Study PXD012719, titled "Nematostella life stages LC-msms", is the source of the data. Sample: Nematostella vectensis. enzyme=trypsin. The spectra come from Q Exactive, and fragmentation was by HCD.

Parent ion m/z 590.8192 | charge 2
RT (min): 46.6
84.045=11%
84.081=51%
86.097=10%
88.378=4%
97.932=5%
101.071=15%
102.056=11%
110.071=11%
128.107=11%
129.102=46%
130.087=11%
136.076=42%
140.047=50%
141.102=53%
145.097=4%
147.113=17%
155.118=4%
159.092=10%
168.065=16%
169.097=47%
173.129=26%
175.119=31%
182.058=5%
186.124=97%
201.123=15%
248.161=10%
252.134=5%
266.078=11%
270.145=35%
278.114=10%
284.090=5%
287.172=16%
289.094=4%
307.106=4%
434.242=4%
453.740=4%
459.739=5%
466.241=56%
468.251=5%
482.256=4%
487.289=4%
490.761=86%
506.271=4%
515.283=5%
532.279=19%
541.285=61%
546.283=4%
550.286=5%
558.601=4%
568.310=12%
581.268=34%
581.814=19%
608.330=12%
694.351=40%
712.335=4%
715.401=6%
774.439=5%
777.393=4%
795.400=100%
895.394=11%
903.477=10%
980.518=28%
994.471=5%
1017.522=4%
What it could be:
#1 VTK(+57.02)TIDYQR: probable, 90%
Modifications: carbamidomethylation on K3; Precursor mass error: -0.8 ppm; Share of listed intensity explained: 50%; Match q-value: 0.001; Protein match: Vitellogenin (NEMVEDRAFT_v1g205229, A7S177); Taxon: Nematostella vectensis; Residues the ladder does not order: Y7-Q8
Assignments:
84.045=11% = imm. Q-NH3
84.081=51% = unknown
86.097=10% = imm. L/I
88.378=4% = unknown
97.932=5% = unknown
101.071=15% = imm. Q
102.056=11% = unknown
110.071=11% = unknown
128.107=11% = unknown
129.102=46% = unknown
130.087=11% = unknown
136.076=42% = imm. Y
140.047=50% = unknown
141.102=53% = unknown
145.097=4% = unknown
147.113=17% = unknown
155.118=4% = unknown
159.092=10% = unknown
168.065=16% = unknown
169.097=47% = unknown
173.129=26% = a2
175.119=31% = y1
182.058=5% = unknown
186.124=97% = unknown
201.123=15% = b2
248.161=10% = unknown
252.134=5% = unknown
266.078=11% = unknown
270.145=35% = unknown
278.114=10% = unknown
284.090=5% = unknown
287.172=16% = int. TK(+57.02)
289.094=4% = unknown
307.106=4% = unknown
434.242=4% = unknown
453.740=4% = unknown
459.739=5% = unknown
466.241=56% = y3
468.251=5% = unknown
482.256=4% = unknown
487.289=4% = b4
490.761=86% = y7++
506.271=4% = unknown
515.283=5% = int. K(+57.02)TID
532.279=19% = y8-H2O++
541.285=61% = y8++
546.283=4% = unknown
550.286=5% = unknown
558.601=4% = unknown
568.310=12% = unknown
581.268=34% = y4
581.814=19% = precursor-H2O++
608.330=12% = unknown
694.351=40% = y5
712.335=4% = unknown
715.401=6% = b6
774.439=5% = unknown
777.393=4% = y6-H2O
795.400=100% = y6
895.394=11% = unknown
903.477=10% = unknown
980.518=28% = y7
994.471=5% = unknown
1017.522=4% = unknown